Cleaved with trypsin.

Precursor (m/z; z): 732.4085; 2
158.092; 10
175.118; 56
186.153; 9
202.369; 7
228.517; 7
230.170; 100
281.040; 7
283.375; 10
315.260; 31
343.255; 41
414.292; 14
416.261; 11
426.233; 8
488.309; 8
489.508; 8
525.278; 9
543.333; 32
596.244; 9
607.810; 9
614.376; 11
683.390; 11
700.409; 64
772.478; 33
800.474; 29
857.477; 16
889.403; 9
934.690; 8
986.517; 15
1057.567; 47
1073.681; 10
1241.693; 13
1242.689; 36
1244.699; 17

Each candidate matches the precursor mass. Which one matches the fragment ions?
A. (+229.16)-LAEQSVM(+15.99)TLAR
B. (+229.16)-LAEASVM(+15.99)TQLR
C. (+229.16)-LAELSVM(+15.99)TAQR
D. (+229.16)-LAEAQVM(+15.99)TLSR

(+229.16)-LAEASVM(+15.99)TQLR (B). b and y ions that find a matching peak: 5 for A, 7 for B, 4 for C and 5 for D.

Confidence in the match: 0.99
Interpreted peaks:
mz,ion
158.092,y1-NH3
175.118,y1
230.170,cleaved tag
315.260,a1
343.255,b1
414.292,b2
416.261,y3
543.333,b3
614.376,b4
683.390,b5-H2O
700.409,p-CH4SO(2+)
772.478,a6
800.474,b6
1057.567,y10-CH4SO